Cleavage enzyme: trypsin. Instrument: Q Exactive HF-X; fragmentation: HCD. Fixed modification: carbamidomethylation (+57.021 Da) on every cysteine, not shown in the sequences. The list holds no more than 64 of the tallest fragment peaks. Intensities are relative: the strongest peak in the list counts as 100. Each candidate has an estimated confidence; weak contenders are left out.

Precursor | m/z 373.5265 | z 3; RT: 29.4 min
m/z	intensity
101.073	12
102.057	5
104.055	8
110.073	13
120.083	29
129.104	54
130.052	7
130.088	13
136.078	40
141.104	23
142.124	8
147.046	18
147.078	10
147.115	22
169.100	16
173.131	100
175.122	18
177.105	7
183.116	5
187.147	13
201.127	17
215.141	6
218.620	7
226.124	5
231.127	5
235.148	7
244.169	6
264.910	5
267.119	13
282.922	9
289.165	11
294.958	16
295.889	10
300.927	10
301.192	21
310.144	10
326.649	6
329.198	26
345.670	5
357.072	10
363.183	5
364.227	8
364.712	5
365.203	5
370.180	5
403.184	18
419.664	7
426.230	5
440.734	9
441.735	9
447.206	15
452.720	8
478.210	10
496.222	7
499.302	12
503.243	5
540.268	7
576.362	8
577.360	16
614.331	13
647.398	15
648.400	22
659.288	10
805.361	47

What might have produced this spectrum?
ITVDDKHYQ, 0.99

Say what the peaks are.
y6 at 805.361, imm. Y at 136.078, y6++ at 403.184, y3 at 447.206, imm. H at 110.073, a2 at 187.147, imm. Q at 101.073, y1 at 147.078, y2 at 310.144, y7++ at 452.720, y1-NH3 at 130.052, internal DDKH at 496.222, b2 at 215.141, y8++ at 503.243, y5++ at 345.670

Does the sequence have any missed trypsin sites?
The missed-cleavage count is 1, with no cut after K6.

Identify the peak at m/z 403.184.
Identity of m/z 403.184: y6++ - the last 6 residues (DDKHYQ), charge 2+.